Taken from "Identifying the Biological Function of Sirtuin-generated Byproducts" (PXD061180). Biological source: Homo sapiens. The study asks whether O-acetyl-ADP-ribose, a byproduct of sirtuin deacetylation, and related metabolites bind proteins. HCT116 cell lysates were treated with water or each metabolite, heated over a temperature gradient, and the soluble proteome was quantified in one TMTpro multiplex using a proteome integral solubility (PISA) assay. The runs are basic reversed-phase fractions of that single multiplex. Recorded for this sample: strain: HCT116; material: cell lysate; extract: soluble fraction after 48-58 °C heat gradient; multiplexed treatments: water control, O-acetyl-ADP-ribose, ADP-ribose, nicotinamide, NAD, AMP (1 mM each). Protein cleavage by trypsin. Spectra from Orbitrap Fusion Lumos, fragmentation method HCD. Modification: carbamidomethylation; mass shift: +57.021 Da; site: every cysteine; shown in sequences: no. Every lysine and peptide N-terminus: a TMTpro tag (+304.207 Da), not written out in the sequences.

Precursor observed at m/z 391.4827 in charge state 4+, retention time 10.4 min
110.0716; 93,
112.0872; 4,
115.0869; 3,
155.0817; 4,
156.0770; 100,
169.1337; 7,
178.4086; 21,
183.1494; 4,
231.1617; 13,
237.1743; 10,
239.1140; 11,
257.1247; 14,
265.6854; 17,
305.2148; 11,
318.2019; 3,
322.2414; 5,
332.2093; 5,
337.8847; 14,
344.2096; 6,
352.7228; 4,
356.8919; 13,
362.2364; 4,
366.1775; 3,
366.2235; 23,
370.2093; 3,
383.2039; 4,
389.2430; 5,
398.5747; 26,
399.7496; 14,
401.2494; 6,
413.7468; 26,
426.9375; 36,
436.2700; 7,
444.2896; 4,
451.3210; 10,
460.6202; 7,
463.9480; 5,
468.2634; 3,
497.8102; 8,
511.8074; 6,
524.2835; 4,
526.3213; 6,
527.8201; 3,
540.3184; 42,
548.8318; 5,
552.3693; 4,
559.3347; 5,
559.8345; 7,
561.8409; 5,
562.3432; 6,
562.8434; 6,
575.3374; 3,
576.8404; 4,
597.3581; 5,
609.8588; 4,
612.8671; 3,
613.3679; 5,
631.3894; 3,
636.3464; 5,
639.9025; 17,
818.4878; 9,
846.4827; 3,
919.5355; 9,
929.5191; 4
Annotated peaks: 156.08 [y1], 257.12 [y2], 370.21 [y3], 524.28 [y5], 231.16 [b1++], 344.21 [b3++], 548.83 [b7++], 366.22 [b7+++], 597.36 [b8++], 398.57 [b8+++], 436.27 [b9+++], 239.11 [y2-H2O], 413.75 [b4-NH3++], 511.81 [b6-NH3++], 540.32 [b7-NH3++], 155.08 [int(GP)], 383.20 [int(PER)], 636.35 [int(PERPVG)], 110.07 [immonium H], 112.09 [immonium R-NH3], 305.21 [cleaved tag]
Candidates, best first:
1. RPERPVGPLTH (prob. 0.99)
Modified residues: only the fixed ones
Molecular formula: C63[13C]7H116N20[15N]2O18
Bond coverage: 7 of 10
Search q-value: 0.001
Protein: SH3 domain-containing kinase-binding protein 1 (SH3KBP1, Q96B97)
Location: 421-431
Protein's organism: Homo sapiens
Cleavage: one end was not made by the enzyme
Order not shown by the fragments: P2-E3, R4-V6